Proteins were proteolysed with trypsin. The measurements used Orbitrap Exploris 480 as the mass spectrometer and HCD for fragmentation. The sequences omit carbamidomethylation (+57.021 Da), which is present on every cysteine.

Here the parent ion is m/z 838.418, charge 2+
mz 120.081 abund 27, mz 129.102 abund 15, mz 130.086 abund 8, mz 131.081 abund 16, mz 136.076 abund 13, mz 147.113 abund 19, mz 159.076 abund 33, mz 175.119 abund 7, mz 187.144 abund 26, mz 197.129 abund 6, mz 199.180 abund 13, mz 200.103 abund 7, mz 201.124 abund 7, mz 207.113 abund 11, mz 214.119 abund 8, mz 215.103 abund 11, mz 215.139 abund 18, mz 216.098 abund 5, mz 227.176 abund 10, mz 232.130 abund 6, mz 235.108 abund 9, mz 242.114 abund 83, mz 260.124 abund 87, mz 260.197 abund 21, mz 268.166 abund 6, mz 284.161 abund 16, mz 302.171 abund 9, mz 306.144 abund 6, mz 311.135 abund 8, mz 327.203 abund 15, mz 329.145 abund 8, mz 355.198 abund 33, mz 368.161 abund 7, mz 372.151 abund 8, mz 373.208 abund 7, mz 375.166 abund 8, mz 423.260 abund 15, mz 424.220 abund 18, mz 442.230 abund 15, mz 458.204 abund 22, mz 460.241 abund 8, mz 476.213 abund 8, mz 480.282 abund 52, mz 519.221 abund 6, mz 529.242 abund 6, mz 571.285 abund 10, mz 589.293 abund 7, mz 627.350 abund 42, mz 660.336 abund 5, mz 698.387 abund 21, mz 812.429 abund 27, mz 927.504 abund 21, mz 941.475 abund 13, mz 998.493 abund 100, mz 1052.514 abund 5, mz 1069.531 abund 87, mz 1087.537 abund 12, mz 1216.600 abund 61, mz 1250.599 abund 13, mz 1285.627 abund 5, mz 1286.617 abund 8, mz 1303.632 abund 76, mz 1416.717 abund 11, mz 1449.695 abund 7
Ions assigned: 120.081 imm. F; 129.102 y1-H2O; 130.086 y1-NH3; 131.081 a2; 136.076 imm. Y; 147.113 y1; 159.076 b2; 187.144 int(TL-CO); 197.129 int(TL-H2O); 201.124 int(LS); 207.113 int(SF-CO); 215.139 int(TL); 232.130 a3; 235.108 int(SF); 242.114 b3-H2O; 260.124 b3; 260.197 y2; 284.161 int(TLS-H2O); 302.171 int(TLS); 306.144 int(SFA); 355.198 b4-H2O; 368.161 int(FGY); 372.151 int(AGEN); 373.208 b4; 423.260 y3; 442.230 b5-H2O; 460.241 b5; 480.282 y4; 589.293 b6-H2O; 627.350 y5; 660.336 b7-H2O; 698.387 y6; 812.429 y7; 941.475 y8; 998.493 y9; 1052.514 y10-NH3; 1069.531 y10; 1216.600 y11; 1285.627 y12-H2O; 1286.617 y12-NH3; 1303.632 y12; 1416.717 y13
Best hit: SATLSFAGENAFGYLK - high, 99%
PTMs: none; Chemical formula: C77H114N18O24; Calculated monoisotopic mass: 1674.8253 Da; Intensity explained: 82%; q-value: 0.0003
Probable co-eluting peptide: IIAQYCPLINWER (2+), giving 175.119 y1; 227.176 b2; 927.504 y7; 1087.537 y8; 1250.599 y9; 1449.695 y11